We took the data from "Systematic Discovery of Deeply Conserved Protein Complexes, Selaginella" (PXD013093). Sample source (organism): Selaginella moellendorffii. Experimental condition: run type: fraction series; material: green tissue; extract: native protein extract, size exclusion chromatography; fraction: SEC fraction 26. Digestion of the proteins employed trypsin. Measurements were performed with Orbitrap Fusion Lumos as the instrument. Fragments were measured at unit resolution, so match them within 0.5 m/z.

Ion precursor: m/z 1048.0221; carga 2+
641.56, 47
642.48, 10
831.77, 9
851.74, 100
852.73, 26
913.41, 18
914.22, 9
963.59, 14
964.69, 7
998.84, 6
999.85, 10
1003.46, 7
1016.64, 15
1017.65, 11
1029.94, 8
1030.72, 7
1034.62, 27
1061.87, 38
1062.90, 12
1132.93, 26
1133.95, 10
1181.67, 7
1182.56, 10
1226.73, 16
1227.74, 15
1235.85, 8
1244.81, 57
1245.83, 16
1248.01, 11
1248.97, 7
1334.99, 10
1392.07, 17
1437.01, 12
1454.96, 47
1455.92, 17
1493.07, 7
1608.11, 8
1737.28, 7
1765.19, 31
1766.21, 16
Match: NMIEDTGSDAPIPLPNVPSK, probability 0.99
Chemical formula: C90H147N23O32S | Precursor error: -0.3 ppm | Bonds covered: 10 of 19 | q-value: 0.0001 | Stretches of unproven order: N1-E4, P11-I12, P13-L14, P15-V17, P18-K20
Fragment assignments:
641.56, 47 "y6"
642.48, 10 "y6 M+1"
831.77, 9 "?"
851.74, 100 "y8"
852.73, 26 "y8 M+1"
913.41, 18 "?"
914.22, 9 "?"
963.59, 14 "b9"
964.69, 7 "?"
998.84, 6 "?"
999.85, 10 "?"
1003.46, 7 "?"
1016.64, 15 "b10-H2O"
1017.65, 11 "?"
1029.94, 8 "?"
1030.72, 7 "?"
1034.62, 27 "b10"
1061.87, 38 "y10"
1062.90, 12 "y10 M+1"
1132.93, 26 "y11"
1133.95, 10 "y11 M+1"
1181.67, 7 "?"
1182.56, 10 "?"
1226.73, 16 "b12-H2O"
1227.74, 15 "?"
1235.85, 8 "?"
1244.81, 57 "b12"
1245.83, 16 "b12 M+1"
1248.01, 11 "y12"
1248.97, 7 "y12 M+1"
1334.99, 10 "y13"
1392.07, 17 "y14"
1437.01, 12 "b14-H2O"
1454.96, 47 "b14"
1455.92, 17 "b14 M+1"
1493.07, 7 "y15"
1608.11, 8 "y16"
1737.28, 7 "?"
1765.19, 31 "b17"
1766.21, 16 "b17 M+1"